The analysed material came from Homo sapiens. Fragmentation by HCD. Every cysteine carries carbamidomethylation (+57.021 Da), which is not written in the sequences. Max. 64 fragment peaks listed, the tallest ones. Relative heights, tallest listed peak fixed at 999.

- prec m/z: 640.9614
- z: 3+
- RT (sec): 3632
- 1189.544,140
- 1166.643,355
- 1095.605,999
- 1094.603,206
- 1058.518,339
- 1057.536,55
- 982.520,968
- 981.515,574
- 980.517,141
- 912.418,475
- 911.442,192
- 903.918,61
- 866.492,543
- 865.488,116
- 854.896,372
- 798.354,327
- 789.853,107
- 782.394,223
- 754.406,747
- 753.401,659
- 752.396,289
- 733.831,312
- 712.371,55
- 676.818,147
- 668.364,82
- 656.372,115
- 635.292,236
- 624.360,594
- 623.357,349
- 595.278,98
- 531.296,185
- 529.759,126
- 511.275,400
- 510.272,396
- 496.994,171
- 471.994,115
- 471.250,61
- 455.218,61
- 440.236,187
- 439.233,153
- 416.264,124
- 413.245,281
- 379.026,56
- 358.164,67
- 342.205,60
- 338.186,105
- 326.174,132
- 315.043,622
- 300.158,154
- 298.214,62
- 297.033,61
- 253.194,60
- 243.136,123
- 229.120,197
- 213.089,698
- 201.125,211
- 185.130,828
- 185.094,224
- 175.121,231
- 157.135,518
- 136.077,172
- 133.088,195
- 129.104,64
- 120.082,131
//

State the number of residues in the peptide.
The peptide is 15 residues long.

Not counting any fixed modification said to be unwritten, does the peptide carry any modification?
No, none to report.

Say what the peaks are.
immonium F: 120.082
immonium Y: 136.077
y1+: 175.121
a2+: 185.094
b2+: 213.089
b3+: 326.174
internal DIE: 358.164
y3+: 416.264
b4+: 455.218
y8++: 529.759
y4+: 531.296
y9++: 595.278
prec-NH3+++: 635.292
y5+: 668.364
y10++: 676.818
y11++: 733.831
y6+: 782.394
y12-NH3++: 789.853
y12++: 798.354
y13++: 854.896
y7+: 911.442
y14++: 912.418
y8+: 1058.518
y9+: 1189.544

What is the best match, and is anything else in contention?
- PDIENYMFENHDQLR (very high)

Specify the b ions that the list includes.
b2, b3 and b4.

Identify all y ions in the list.
y1, y3, y4, y5, y6, y7, y8, y9, y10, y11, y12, y13 and y14.